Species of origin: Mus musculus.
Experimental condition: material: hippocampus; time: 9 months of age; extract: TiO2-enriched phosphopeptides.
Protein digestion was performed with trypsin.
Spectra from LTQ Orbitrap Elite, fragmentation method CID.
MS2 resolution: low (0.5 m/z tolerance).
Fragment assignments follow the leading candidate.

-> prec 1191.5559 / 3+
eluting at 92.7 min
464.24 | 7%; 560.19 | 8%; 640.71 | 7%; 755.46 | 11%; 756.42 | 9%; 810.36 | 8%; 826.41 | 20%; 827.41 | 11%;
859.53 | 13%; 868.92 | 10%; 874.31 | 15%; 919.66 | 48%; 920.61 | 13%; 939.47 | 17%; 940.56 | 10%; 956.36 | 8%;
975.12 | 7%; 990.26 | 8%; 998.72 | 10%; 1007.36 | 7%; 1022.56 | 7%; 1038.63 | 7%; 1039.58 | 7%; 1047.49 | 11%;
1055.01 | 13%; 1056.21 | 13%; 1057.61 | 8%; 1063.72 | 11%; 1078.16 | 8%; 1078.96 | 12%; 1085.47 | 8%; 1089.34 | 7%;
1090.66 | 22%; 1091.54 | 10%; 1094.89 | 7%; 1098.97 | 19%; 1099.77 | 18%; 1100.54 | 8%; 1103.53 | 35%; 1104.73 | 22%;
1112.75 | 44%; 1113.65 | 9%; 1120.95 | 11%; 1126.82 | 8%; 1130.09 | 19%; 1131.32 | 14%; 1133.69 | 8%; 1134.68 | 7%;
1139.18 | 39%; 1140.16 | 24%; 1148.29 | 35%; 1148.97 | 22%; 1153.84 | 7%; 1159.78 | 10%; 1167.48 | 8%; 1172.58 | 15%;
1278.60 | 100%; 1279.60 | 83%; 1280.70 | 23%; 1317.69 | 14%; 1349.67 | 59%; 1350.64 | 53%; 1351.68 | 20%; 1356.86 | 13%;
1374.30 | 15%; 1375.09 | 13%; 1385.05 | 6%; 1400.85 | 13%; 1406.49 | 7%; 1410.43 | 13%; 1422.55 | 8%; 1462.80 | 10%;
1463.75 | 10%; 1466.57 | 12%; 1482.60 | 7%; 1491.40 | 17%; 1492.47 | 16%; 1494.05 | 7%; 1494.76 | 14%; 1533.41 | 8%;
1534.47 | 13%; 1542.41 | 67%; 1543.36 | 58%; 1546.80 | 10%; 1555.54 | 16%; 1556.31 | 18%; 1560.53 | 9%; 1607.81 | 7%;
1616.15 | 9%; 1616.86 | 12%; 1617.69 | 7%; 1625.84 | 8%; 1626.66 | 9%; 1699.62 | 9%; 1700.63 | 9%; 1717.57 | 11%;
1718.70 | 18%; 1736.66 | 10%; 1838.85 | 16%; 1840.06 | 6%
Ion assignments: {"464.24": "y4", "755.46": "y6 +YQ", "826.41": "y7 +A", "939.47": "y8 +I", "1278.60": "y11 +PEI", "1349.67": "y12 +A", "1462.80": "y13 +I", "1625.84": "y14 +Y", "919.66": "y16^2 +PD", "998.72": "y18^2 +GT", "1078.96": "y19^2 +C[Carbamidomethyl]", "1494.05": "y26^2", "1542.41": "y27^2 +P", "1056.21": "b18^2", "1112.75": "b19^2 +I", "1148.29": "b20^2 +A", "1317.69": "b23^2 +PEI", "1374.30": "b24^2 +I", "1491.40": "b26^2 +AY", "1555.54": "b27^2 +Q", "1607.81": "y14-H2O", "1533.41": "y27-H2O^2", "1172.58": "b11-H3PO4", "1560.53": "b13-NH3", "859.53": "b15-H2O^2", "1007.36": "b18-H3PO4^2", "1063.72": "b19-H3PO4^2", "1103.53": "b19-H2O^2", "1098.97": "b20-H3PO4^2", "1139.18": "b20-H2O^2", "1400.85": "b25-H2O^2", "1616.15": "y28^2 or y29-H3PO4^2", "827.41": "y7 13C", "940.56": "y8 13C", "1279.60": "y11 13C", "1350.64": "y12 13C", "1463.75": "y13 13C", "1626.66": "y14 13C"}
Leading candidate: ENVFPGS[Phospho]TTRTFC[Carbamidomethyl]GTPDYIAPEIIAYQPYGK (confidence 0.65) / ENVFPGST[Phospho]TRTFC[Carbamidomethyl]GTPDYIAPEIIAYQPYGK (confidence 0.10) / ENVFPGSTT[Phospho]RTFC[Carbamidomethyl]GTPDYIAPEIIAYQPYGK (confidence 0.10) / ENVFPGSTTRTFC[Carbamidomethyl]GT[Phospho]PDYIAPEIIAYQPYGK (confidence 0.10)
Source protein: Protein kinase C gamma type (Prkcg, P63318); Residues: 504-534; Species: Mus musculus